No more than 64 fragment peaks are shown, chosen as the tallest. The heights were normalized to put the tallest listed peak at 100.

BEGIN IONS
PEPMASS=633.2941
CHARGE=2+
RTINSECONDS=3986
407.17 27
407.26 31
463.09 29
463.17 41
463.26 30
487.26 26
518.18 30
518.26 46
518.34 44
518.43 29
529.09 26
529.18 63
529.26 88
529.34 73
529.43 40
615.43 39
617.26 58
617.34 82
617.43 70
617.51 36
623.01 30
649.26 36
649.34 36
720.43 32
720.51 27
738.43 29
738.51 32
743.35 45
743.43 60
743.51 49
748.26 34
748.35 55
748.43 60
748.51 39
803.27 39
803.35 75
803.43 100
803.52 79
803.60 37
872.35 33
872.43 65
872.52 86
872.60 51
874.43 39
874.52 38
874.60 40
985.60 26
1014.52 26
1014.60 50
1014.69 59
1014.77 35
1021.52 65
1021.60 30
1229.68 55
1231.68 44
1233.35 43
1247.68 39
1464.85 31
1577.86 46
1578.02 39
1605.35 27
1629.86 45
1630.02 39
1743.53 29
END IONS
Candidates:
- DEFAWVEQNK (probable, 85%)
Calculated mass: 1264.5724 Da | Mass error: +1.0 ppm | Share of listed intensity explained: 16% | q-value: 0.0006 | Source protein: Pyruvate dehydrogenase E1 component subunit alpha (pdhA, A0AAE2EIG2) | Residues: 319-328 | Precursor neutral mass: 1264.574 Da | Stretches of unproven order: D1-E2, E7-K10
Fragment assignments:
- y4, 518.26
- y5, 617.34
- y6, 803.43
- y7, 874.60
- y8, 1021.52
- b4, 463.17
- b5, 649.26
- b6, 748.43

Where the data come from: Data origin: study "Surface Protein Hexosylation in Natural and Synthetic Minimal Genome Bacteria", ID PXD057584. Organisms in this study: Mycoplasmoides genitalium G37 and Mycoplasma mycoides subsp. capri str. GM12. Recorded for this sample: strain: JCVI-Syn3A; material: membrane-enriched cell fraction; genotype: synthetic minimal genome; medium: SP4 medium with 3 mg/mL maltose; time: stationary phase; extract: trypsin/Lys-C digest, C18 cleanup. The digest was prepared with trypsin. Tandem mass spectra were obtained on LTQ Orbitrap Velos Pro. Expect fragment mass errors of up to 0.5 m/z.